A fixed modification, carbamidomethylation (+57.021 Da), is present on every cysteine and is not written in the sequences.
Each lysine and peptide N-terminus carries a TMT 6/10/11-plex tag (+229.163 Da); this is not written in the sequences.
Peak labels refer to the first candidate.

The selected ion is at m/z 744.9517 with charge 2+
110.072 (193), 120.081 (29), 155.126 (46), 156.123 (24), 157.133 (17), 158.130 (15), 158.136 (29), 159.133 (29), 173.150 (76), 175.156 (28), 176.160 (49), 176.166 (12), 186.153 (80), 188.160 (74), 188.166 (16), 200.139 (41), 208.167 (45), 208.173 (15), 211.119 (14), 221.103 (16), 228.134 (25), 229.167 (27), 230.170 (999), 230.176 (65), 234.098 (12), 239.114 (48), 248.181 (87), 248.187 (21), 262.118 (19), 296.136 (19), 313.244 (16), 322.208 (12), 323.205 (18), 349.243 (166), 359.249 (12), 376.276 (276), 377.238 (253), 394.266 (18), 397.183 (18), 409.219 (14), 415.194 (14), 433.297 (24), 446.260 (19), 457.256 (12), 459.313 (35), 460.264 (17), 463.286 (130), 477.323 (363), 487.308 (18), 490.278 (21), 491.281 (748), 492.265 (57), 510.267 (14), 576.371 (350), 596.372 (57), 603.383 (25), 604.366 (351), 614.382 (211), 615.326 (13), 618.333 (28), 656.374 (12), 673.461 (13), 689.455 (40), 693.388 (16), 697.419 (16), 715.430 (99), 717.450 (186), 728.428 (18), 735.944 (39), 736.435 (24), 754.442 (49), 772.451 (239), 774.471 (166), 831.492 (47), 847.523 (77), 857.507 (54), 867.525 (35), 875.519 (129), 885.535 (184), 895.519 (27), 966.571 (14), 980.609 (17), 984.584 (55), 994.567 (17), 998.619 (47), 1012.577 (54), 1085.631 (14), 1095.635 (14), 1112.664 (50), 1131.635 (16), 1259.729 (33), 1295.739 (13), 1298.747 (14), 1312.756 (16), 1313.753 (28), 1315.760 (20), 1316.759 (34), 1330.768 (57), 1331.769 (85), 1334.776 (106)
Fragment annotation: {"immonium H": 110.072, "immonium F": 120.081, "int NI-CO": 200.139, "int TH-CO": 211.119, "int TH-H2O": 221.103, "int NI": 228.134, "whole tag": 230.170, "int TH": 239.114, "int GTH": 296.136, "a1": 349.243, "y1-NH3": 359.249, "y1": 376.276, "b1": 377.238, "int GTHT": 397.183, "int LGTH": 409.219, "y2-H2O": 459.313, "a2": 463.286, "y2": 477.323, "b2": 491.281, "a3": 576.371, "y3-H2O": 596.372, "b3": 604.366, "y3": 614.382, "a4": 689.455, "y4-H2O": 697.419, "y4": 715.430, "b4": 717.450, "precursor-H2O 2+": 735.944, "precursor-NH3 2+": 736.435, "y5-H2O": 754.442, "y5": 772.451, "b5": 774.471, "a6": 847.523, "b6-H2O": 857.507, "y6-H2O": 867.525, "b6": 875.519, "y6": 885.535, "y7-H2O": 980.609, "a7": 984.584, "b7-H2O": 994.567, "y7": 998.619, "b7": 1012.577, "y8": 1112.664}
Assignment: FNILGTHTK, confident, 99%
PTMs: only the fixed ones | Calculated monoisotopic mass: 1487.8866 Da | Share of listed intensity explained: 78% | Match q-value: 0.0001 | Protein match: Signal transducer and activator of transcription 1-alpha/beta (STAT1, P42224) | Position in protein: 380-388 | Measured neutral mass: 1487.889 Da

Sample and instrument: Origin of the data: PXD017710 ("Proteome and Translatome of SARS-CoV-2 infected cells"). Derived from Homo sapiens. Experimental condition: run type: fraction series; material: cells; fraction: 8. The peptides result from digestion with trypsin. Fragmentation was carried out by HCD, with Q Exactive HF as the instrument.